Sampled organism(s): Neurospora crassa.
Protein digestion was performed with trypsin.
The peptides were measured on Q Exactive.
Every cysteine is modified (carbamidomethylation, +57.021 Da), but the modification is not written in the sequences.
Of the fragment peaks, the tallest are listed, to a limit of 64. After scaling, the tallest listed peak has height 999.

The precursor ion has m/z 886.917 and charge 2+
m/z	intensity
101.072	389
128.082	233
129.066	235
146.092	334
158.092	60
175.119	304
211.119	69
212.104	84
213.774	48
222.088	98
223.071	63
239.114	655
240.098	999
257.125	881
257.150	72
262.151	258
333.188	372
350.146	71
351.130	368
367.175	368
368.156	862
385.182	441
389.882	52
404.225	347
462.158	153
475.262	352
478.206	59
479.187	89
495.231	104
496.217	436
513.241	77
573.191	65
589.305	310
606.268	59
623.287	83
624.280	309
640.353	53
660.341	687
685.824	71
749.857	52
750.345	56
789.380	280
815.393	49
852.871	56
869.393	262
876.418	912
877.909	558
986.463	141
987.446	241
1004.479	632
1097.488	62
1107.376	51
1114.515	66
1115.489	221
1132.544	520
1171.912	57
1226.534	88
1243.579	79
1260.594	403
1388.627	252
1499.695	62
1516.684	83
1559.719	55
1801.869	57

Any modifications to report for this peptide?
No reportable modification.

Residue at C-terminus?
R = arginine.

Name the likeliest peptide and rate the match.
QQQQQQQSEANAAASR - very strong

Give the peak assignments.
175.119 y1
262.151 y2
333.188 y3
404.225 y4
475.262 y5
589.305 y6
660.341 y7
789.380 y8
876.418 y9
1004.479 y10
1132.544 y11
1260.594 y12
257.125 b2
385.182 b3
513.241 b4
158.092 y1-NH3
986.463 y10-H2O
987.446 y10-NH3
1114.515 y11-H2O
1243.579 y12-NH3
685.824 y13-H2O(2+)
1499.695 y14-NH3
749.857 y14-H2O(2+)
750.345 y14-NH3(2+)
239.114 b2-H2O
240.098 b2-NH3
367.175 b3-H2O
368.156 b3-NH3
495.231 b4-H2O
496.217 b4-NH3
623.287 b5-H2O
624.280 b5-NH3
101.072 a1
877.909 precursor-H2O(2+)